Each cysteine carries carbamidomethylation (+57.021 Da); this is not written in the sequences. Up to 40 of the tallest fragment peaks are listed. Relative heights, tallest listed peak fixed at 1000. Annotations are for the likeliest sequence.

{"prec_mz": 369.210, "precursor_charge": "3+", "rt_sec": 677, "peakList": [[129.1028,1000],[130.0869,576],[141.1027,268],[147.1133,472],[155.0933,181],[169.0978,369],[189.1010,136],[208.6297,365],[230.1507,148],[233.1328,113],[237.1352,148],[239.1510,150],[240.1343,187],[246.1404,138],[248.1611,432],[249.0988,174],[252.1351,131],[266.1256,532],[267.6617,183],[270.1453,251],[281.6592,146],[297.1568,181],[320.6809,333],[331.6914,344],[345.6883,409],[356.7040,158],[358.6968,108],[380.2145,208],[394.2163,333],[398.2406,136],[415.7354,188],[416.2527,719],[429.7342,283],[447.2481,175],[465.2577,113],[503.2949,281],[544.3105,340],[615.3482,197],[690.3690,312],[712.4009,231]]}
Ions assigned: y1-H2O = 129.1028; y1-NH3 = 130.0869; internal-PA-CO = 141.1027; y1 = 147.1133; internal-PA = 169.0978; b3-NH3²⁺ = 189.1010; y4²⁺ = 208.6297; y2-H2O = 230.1507; b4-H2O²⁺ = 237.1352; internal-APA = 240.1343; b4²⁺ = 246.1404; y2 = 248.1611; b2-NH3 = 249.0988; internal-PAT-H2O = 252.1351; b2 = 266.1256; internal-PAT = 270.1453; b5²⁺ = 281.6592; internal-PAGA = 297.1568; b7²⁺ = 345.6883; y8²⁺ = 356.7040; b3 = 394.2163; y4-H2O = 398.2406; y4 = 416.2527; b9²⁺ = 429.7342; y6 = 544.3105; y7 = 615.3482; b7 = 690.3690; y8 = 712.4009
Call: HQKPAGAPATK
Est. probability: 99%
Formula: C48H80N16O14 | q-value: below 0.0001 | Protein match: Signal recognition particle subunit SRP72 (SRP72, O76094)

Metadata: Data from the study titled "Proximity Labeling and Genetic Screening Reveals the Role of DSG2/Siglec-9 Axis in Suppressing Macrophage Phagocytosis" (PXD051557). Organism: Homo sapiens. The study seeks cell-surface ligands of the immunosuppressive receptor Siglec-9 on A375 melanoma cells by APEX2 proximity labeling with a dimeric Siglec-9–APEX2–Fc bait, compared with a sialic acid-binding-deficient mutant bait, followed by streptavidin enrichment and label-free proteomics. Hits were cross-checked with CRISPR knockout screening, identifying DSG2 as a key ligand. Experimental condition: strain: A375 melanoma cell line; material: cells; extract: streptavidin enrichment of biotinylated proteins. Protein digestion was performed with trypsin. The spectra come from Q Exactive, and fragmentation was by HCD.